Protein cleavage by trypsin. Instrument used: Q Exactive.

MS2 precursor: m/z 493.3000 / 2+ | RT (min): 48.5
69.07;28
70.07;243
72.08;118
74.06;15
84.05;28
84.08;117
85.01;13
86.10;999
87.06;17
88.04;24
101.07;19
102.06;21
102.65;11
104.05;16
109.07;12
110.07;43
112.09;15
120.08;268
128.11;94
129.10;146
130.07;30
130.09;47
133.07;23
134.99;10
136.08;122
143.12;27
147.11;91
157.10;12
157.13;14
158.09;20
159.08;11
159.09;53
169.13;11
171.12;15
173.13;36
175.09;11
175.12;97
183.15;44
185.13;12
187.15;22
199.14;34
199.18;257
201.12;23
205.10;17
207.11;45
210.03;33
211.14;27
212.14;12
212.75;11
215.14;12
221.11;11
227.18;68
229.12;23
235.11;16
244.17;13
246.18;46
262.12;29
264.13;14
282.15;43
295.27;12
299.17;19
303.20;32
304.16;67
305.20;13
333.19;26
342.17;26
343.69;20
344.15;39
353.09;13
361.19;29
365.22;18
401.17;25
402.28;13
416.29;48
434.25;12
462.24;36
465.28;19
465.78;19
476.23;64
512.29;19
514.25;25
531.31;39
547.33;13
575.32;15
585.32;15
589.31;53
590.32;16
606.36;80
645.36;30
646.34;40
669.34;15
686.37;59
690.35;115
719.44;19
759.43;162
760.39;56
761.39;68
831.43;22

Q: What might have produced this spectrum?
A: LILDDLGVK
P(correct): 99%
Runners-up: nothing close

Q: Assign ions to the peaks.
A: imm. V = 72.08, imm. K-NH3 = 84.08, imm. L/I = 86.10, imm. D = 88.04, y1-H2O+ = 129.10, y1-NH3+ = 130.09, y1+ = 147.11, a2+ = 199.18, b2+ = 227.18, y2+ = 246.18, y3+ = 303.20, internal LDD = 344.15, internal DDLG = 401.17, y4+ = 416.29, y5+ = 531.31, y6+ = 646.34, y7+ = 759.43

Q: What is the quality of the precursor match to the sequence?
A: Referenced to the computed m/z of 493.3001, the error is -0.1 ppm.

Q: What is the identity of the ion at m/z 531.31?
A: It is y5+ at m/z 531.31: the last 5 residues (DLGVK), charge 1+.

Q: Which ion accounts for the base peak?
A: The peak at m/z 86.10 belongs to imm. L/I, i.e. the immonium ion of leucine or isoleucine.